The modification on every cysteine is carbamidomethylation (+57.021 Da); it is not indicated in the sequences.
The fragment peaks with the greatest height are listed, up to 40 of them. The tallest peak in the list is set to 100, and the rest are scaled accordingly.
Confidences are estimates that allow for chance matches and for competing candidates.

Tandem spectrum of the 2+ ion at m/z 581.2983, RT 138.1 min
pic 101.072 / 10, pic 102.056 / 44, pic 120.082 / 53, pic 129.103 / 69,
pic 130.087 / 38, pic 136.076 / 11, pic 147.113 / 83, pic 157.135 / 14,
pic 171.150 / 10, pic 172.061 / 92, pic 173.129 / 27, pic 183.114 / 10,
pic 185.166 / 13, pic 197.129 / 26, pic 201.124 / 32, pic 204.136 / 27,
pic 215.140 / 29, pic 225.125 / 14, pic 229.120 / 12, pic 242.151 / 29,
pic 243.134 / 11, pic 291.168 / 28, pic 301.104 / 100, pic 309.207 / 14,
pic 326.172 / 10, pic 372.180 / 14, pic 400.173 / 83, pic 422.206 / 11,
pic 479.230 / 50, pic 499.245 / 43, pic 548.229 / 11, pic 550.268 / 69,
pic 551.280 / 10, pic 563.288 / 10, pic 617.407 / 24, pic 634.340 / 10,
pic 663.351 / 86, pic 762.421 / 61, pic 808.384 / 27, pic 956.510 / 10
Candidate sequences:
1. [Acetyl]-EEVVIAGMSGK (99%)
PTMs: acetylation on the N-terminus
Elemental formula: C49H84N12O18S
Calculated mass: 1160.5747 Da
Precursor error: +6.3 ppm
Protein: Fatty acid synthase (FASN, P49327)
Protein positions: 2-12
Protein's organism: Homo sapiens
Observed mass: 1160.582 Da
What each peak is: 102.056 imm(E), 129.103 y1-18, 130.087 y1-17, 147.113 y1, 172.061 b1, 201.124 int. EV-28, 204.136 y2, 229.120 int. EV, 242.151 int. IAG, 291.168 y3, 301.104 b2, 372.180 a3, 400.173 b3, 422.206 y4, 479.230 y5, 499.245 b4, 550.268 y6, 663.351 y7, 762.421 y8

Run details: The sample material stems from Homo sapiens. Peptides were generated by digestion with trypsin. MS/MS fragmentation: HCD.